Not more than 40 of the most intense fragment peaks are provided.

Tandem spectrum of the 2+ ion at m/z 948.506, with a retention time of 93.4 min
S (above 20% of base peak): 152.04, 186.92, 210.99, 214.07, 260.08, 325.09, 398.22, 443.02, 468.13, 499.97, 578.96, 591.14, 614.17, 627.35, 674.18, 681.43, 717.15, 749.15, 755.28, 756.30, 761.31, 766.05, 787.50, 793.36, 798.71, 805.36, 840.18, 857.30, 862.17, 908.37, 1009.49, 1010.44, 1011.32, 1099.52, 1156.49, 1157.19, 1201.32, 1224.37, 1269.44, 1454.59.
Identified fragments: 857.30 is y10, 1099.52 is y14, 1156.49 is y15, 578.96 is y15++, 1269.44 is y16, 1454.59 is y19, 627.35 is b8, 214.07 is y2-H2O, 840.18 is y10-NH3, 325.09 is b4-H2O
Sequences that fit: {"TGAIVGGALGGGAGAAAGNALGGR": "60%"}

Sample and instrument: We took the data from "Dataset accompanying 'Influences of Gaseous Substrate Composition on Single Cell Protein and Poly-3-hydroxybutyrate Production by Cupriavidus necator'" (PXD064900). The biological material was derived from Cupriavidus necator H16. Conditions of this sample: strain: H16 (ATCC 17699); material: cell pellet; medium: defined minimal medium DSM 55 modified. enzyme=trypsin. Recorded on Orbitrap Fusion Lumos. Low-resolution MS/MS; allow 0.5 m/z on fragment masses.